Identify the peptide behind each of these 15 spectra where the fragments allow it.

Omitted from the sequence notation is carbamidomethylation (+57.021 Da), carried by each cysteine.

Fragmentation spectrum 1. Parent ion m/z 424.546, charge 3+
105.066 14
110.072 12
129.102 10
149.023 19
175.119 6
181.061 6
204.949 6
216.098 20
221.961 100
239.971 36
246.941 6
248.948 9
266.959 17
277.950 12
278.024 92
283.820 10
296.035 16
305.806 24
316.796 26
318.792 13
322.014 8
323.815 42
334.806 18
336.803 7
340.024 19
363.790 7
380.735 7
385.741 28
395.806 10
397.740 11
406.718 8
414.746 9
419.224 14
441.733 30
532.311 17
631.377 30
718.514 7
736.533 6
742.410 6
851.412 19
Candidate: SPVHPNDHVNR
Reliability: about even, 60%
Runners-up: something unlisted (about even, 40%)
Ion assignments:
y1 175.119
y7 851.412
immonium H 110.072

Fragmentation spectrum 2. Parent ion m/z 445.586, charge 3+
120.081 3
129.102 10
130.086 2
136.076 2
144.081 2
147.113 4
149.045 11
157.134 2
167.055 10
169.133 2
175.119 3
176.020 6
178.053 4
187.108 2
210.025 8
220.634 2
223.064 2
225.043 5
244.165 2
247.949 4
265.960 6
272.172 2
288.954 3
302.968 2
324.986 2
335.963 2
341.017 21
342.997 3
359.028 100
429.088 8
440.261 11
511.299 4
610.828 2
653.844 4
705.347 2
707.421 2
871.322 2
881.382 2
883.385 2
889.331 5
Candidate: QEELKPVAPAPR
Reliability: highly likely, 90%
Runners-up: none
Ion assignments:
y1 175.119
y2 272.172
y4 440.261
y4++ 220.634
y5 511.299
y7 707.421

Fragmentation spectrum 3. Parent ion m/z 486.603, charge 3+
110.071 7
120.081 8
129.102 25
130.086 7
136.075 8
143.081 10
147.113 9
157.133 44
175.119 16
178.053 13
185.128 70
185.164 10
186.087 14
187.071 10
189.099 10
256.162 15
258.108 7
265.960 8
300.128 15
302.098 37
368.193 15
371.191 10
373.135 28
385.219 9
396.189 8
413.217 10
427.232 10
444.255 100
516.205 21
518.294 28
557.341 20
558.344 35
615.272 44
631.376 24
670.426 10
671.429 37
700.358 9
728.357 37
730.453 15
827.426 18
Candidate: RDDEVIVIAGKDK
Reliability: almost certain, 99%
Runners-up: none
Ion assignments:
y1 147.113
y5 518.294
y6 631.376
y7 730.453
b4 516.205
b5 615.272
b6 728.357
b7 827.426
y1-H2O 129.102
y1-NH3 130.086
a6 700.358

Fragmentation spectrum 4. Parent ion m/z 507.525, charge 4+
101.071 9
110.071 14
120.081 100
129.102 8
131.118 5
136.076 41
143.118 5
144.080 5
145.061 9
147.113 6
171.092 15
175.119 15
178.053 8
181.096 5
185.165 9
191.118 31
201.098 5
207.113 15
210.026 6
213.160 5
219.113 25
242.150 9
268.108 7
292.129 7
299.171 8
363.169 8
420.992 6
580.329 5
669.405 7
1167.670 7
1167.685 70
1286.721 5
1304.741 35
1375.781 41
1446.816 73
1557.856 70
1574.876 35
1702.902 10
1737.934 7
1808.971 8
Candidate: FAAYQAAHPELAAELLRR
Reliability: highly likely, 90%
Runners-up: none
Ion assignments:
y1 175.119
y10 1167.685
y11 1304.741
y12 1375.781
y13 1446.816
y14 1574.876
y15 1737.934
y16 1808.971
b2 219.113
y5-NH3 669.405
y11-H2O 1286.721
y14-NH3 1557.856
a2 191.118
internal-YQ 292.129
immonium Q 101.071
immonium H 110.071
immonium F 120.081
immonium Y 136.076

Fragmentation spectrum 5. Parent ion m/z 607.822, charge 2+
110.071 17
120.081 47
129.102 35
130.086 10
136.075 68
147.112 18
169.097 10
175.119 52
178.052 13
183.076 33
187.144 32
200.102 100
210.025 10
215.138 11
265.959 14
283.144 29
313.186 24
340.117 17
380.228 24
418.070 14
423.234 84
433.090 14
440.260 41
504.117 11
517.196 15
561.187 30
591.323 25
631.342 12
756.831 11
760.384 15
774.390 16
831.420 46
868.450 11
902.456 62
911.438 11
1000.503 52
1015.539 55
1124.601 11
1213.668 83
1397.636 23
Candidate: AQLAAENAEVAK
Reliability: almost certain, 99%
Runners-up: none
Ion assignments:
y1 147.112
y6 631.342
y7 760.384
y8 831.420
y9 902.456
y10 1015.539
b2 200.102
b3 313.186
y1-H2O 129.102
y1-NH3 130.086
b2-NH3 183.076

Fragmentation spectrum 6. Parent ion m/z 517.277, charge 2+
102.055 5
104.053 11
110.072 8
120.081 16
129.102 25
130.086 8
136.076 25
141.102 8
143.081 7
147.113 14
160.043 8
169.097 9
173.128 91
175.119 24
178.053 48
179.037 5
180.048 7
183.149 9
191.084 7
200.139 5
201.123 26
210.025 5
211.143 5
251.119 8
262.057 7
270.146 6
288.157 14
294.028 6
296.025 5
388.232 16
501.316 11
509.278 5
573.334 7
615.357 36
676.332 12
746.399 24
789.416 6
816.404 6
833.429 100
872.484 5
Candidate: SLSMNLVNR
Reliability: almost certain, 99%
Runners-up: none
Ion assignments:
y1 175.119
y3 388.232
y4 501.316
y5 615.357
y6 746.399
y7 833.429
b2 201.123
b3 288.157
y7-NH3 816.404
b3-H2O 270.146
a2 173.128
immonium M 104.053

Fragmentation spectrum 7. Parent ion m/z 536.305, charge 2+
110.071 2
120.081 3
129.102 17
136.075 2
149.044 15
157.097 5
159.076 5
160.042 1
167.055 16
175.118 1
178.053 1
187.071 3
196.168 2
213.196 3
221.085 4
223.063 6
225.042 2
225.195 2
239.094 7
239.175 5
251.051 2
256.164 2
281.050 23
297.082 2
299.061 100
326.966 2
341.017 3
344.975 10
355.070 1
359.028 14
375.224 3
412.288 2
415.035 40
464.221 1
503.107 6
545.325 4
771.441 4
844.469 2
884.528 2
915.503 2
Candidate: GVADALGLKLD
Reliability: highly likely, 90%
Runners-up: none
Ion assignments:
y3 375.224
y5 545.325
y8 844.469
y9 915.503
b2 157.097
a2 129.102

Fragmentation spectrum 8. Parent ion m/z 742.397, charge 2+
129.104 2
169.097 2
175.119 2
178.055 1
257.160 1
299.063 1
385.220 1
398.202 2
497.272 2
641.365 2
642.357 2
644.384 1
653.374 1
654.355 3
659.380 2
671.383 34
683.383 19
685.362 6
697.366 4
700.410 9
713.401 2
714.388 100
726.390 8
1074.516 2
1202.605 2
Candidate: APIKNEANNGLTNK
Reliability: highly likely, 90%
Runners-up: none
Ion assignments:
y10 1074.516
y11 1202.605
b2 169.097
b6 653.374
y1-H2O 129.104

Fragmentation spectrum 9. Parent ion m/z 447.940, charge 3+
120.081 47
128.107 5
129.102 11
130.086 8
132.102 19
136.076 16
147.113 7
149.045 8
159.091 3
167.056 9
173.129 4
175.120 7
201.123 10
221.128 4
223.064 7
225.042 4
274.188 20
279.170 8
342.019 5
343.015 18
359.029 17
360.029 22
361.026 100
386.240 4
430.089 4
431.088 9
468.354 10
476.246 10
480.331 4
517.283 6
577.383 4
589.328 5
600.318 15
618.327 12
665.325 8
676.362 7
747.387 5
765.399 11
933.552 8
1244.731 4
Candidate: KLIIPTSLSDVR
Reliability: highly likely, 90%
Runners-up: none
Ion assignments:
y1 175.120
y2 274.188
y4 476.246
y5 589.328
y6 676.362
b4 468.354

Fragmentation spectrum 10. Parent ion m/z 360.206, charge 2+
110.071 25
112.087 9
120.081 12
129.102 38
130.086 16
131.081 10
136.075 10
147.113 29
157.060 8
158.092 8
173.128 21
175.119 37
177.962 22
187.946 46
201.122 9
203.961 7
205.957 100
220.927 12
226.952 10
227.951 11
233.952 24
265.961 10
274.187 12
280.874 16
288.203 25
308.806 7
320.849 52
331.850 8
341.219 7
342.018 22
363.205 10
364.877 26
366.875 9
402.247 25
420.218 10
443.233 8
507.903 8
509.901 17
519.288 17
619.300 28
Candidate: SLVGTSR
Reliability: about even, 40%
Runners-up: SIVGTSR (about even, 40%); SIASSVR (less likely, 10%)
Ion assignments (top candidate):
y1 175.119
y3 363.205
y4 420.218
y5 519.288
b2 201.122
y1-NH3 158.092
a2 173.128
immonium R-NH3 112.087

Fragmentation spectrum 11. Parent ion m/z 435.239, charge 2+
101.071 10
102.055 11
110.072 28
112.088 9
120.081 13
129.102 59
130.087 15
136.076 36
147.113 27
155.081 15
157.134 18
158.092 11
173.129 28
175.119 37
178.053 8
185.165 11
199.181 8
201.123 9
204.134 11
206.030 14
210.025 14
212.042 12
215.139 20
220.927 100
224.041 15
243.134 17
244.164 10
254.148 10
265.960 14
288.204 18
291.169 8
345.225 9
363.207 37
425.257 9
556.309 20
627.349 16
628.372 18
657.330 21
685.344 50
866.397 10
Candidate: LEAPGSAPK
Reliability: almost certain, 98%
Runners-up: none
Ion assignments:
y1 147.113
y2 244.164
y6 556.309
y7 627.349
b2 243.134
y1-H2O 129.102
y1-NH3 130.087
a2 215.139
immonium E 102.055

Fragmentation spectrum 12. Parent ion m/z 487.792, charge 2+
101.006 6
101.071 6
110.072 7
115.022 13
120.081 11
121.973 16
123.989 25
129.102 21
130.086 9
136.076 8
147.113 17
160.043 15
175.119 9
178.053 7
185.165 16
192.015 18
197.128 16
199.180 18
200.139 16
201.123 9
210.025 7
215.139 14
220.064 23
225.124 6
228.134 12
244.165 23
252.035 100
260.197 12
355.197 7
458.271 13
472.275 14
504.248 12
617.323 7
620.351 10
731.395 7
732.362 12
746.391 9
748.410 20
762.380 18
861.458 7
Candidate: ILQAFVQR
Reliability: highly likely, 90%
Runners-up: none
Ion assignments:
y1 175.119
y5 620.351
y6 748.410
y6-NH3 731.395
a2 199.180
immonium Q 101.071
immonium F 120.081

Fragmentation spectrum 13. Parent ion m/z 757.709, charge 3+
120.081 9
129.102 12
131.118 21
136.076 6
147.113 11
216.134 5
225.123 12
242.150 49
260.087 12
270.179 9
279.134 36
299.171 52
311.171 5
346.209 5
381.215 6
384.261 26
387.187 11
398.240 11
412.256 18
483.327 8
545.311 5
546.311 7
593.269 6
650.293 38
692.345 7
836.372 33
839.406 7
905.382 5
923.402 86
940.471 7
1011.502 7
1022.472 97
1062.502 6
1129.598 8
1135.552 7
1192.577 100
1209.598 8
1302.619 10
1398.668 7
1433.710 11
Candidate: SGDFLNVSKNPTATFESTEVK
Reliability: highly likely, 90%
Runners-up: none
Ion assignments:
y1 147.113
y6 692.345
y7 839.406
y8 940.471
y9 1011.502
y11 1209.598
b3 260.087
y1-H2O 129.102
y11-NH3 1192.577
y13-H2O 1433.710
immonium F 120.081

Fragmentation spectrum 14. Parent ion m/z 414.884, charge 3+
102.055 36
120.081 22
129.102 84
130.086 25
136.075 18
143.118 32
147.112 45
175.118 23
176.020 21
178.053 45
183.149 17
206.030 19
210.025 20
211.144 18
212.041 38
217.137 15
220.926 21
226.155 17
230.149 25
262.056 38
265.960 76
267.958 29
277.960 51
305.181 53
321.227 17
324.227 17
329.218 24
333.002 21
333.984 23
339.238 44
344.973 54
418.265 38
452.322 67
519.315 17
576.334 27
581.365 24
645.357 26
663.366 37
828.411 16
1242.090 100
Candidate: AVMLAANHYPR
Reliability: about even, 60%
Runners-up: something unlisted (about even, 40%)
Ion assignments:
y1 175.118
y7 828.411
a2 143.118
immonium Y 136.075

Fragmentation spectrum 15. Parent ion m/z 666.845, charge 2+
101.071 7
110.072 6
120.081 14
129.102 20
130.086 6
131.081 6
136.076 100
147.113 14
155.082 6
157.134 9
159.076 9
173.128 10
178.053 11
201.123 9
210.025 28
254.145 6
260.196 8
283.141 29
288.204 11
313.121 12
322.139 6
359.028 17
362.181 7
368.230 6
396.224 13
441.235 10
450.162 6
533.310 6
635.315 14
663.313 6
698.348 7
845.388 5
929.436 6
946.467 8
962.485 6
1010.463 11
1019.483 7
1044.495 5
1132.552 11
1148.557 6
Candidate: AIDADVLPYAER
Reliability: highly likely, 90%
Runners-up: none
Ion assignments:
y5 635.315
y8 962.485
y10 1148.557
a2 157.134
immonium Y 136.076

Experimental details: Proteolytic enzyme: trypsin. Note that fragments of known charge are reported as if singly charged.